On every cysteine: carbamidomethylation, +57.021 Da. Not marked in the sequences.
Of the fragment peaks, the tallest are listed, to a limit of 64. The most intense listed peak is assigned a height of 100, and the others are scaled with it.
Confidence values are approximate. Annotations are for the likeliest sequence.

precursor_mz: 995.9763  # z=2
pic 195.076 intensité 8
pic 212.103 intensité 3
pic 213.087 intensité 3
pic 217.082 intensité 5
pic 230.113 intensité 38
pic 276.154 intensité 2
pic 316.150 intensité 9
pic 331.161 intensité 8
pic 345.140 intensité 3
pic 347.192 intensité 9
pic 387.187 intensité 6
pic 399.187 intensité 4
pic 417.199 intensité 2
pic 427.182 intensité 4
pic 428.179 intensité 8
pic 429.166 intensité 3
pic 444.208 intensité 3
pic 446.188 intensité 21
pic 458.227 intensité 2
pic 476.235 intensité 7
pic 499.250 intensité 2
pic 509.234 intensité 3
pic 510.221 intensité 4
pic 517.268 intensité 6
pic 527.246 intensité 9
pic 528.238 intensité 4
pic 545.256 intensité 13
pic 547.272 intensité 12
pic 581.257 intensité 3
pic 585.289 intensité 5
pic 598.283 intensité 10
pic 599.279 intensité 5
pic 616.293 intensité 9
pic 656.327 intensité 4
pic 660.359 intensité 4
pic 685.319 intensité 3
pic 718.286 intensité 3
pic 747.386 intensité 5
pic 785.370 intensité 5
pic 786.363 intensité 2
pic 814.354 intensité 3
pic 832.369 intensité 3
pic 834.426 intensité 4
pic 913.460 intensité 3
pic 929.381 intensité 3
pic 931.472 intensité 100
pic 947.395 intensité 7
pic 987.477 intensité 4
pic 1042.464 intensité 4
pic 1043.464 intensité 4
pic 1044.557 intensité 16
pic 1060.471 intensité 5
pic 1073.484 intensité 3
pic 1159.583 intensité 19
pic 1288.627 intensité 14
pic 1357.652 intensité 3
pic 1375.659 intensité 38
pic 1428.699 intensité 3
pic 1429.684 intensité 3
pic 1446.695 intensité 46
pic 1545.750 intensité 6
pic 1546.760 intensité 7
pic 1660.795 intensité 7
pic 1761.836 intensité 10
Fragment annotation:
y2 +EK	276.154
y3 +A	347.192
y4 +E	476.235
y5 +A	547.272
y6 +L	660.359
y7 +S	747.386
y8 +S	834.426
y9 +P	931.472
y10 +I	1044.557
y11 +D	1159.583
y12 +E	1288.627
y13 +S	1375.659
y14 +A	1446.695
y15 +V	1545.750
y16 +D	1660.795
y17 +T	1761.836
b2 +TQ	230.113
b3 +T	331.161
b4 +D	446.188
b5 +V	545.256
b6 +A	616.293
b8 +SE	832.369
b9 +D	947.395
b10 +I	1060.471
y4-H2O	458.227
y9-H2O	913.460
y13-H2O	1357.652
b2-H2O	212.103
b2-NH3	213.087
b4-H2O	428.179
b4-NH3	429.166
b5-H2O	527.246
b6-H2O	598.283
b7-H2O	685.319
b8-H2O	814.354
b9-H2O	929.381
b10-H2O	1042.464
internal TD	217.082
internal TDV	316.150
internal QTD	345.140
internal TDVA	387.187
internal QTDV	444.208
internal PSSLAE	585.289
b10-H2O isotope	1043.464
y15 isotope	1546.760
Proposed peptide: TQTDVASEDIPSSLAEAEK
Estimated confidence: 99%
Mods: none
Monoisotopic mass: 1989.9379 Da
Explained intensity: 87%
Cleavages seen: 16 of 18
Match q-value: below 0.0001
Organism: Nezara viridula
Observed mass: 1989.938 Da
Order not fixed by the main ion series: T1-Q2, E18-K19

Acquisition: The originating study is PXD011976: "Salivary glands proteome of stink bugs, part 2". The sample originates from Nezara viridula. Sample conditions: material: salivary glands; sex and stage: mature female; extract: soluble protein extract, trypsin digest. Cleaved with trypsin. Data acquired on Q Exactive Plus.